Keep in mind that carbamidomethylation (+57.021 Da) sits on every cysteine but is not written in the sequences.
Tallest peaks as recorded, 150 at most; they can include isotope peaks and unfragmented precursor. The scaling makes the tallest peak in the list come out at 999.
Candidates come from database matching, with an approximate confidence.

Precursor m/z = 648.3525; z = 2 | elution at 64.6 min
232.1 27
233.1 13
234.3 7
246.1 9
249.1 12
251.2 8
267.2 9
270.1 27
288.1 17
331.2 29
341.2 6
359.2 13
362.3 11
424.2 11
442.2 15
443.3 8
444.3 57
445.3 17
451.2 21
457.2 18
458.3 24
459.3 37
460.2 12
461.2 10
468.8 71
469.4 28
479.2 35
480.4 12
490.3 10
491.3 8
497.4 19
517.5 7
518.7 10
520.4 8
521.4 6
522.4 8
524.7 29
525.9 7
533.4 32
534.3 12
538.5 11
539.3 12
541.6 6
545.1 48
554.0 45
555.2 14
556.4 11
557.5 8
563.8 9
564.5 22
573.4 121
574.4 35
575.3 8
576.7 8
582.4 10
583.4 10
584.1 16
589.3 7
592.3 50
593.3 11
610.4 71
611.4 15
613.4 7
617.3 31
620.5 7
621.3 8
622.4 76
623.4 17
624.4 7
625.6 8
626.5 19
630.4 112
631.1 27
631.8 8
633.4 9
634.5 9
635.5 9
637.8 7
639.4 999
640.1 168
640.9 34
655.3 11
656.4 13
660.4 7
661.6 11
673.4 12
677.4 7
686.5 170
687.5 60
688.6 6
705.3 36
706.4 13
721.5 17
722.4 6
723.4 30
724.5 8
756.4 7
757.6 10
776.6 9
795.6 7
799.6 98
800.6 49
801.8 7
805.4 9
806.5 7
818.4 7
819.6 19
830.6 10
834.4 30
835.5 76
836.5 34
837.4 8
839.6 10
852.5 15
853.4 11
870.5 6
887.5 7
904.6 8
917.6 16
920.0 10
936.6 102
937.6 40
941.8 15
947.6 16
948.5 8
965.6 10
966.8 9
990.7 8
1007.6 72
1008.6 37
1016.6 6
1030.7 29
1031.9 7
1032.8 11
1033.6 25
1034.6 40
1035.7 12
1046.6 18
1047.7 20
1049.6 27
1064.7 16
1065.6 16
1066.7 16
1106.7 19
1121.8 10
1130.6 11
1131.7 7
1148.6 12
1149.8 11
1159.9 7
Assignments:
232.1 → y2
331.2 → y3
444.3 → y4
573.4 → y5
686.5 → y6
799.6 → y7
936.6 → y8
610.4 → b5
723.4 → b6
479.2 → b4-18
592.3 → b5-18
705.3 → b6-18
834.4 → b7-18
639.4 → precursor-18^2+
445.3 → y4 iso1
574.4 → y5 iso1
593.3 → b5-18 iso1
611.4 → b5 iso1
687.5 → y6 iso1
706.4 → b6-18 iso1
724.5 → b6 iso1
800.6 → y7 iso1
Putative peptide: ETEHLIEIVGR
Probability: 99%
Chemical formula: C56H94N16O19
Theoretical neutral mass: 1294.6881 Da
Intensity explained: 47%
Bond coverage: 7 of 10
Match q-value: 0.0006
Protein: Ketol-acid reductoisomerase (NADP(+)) (ilvC, A0A7W0BX68)
Position in protein: 308-318
Protein's organism: Thermaerobacillus caldiproteolyticus
Stretches of unproven order: E1-E3, G10-R11

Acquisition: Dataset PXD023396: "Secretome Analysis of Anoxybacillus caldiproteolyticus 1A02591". Taxon: Thermaerobacillus caldiproteolyticus. Experimental condition: strain: 1A02591; material: culture supernatant (secretome); medium: casein medium (0.3% casein, 0.2% yeast extract, artificial seawater, pH 7.5); time: 12 h growth at 55°C; extract: TCA/acetone precipitated proteins, trypsin digest; genome: JAEILW000000000. For digestion, trypsin was used. The spectra come from LTQ Orbitrap Elite, and fragmentation was by CID. Low-resolution MS/MS; allow 0.5 m/z on fragment masses.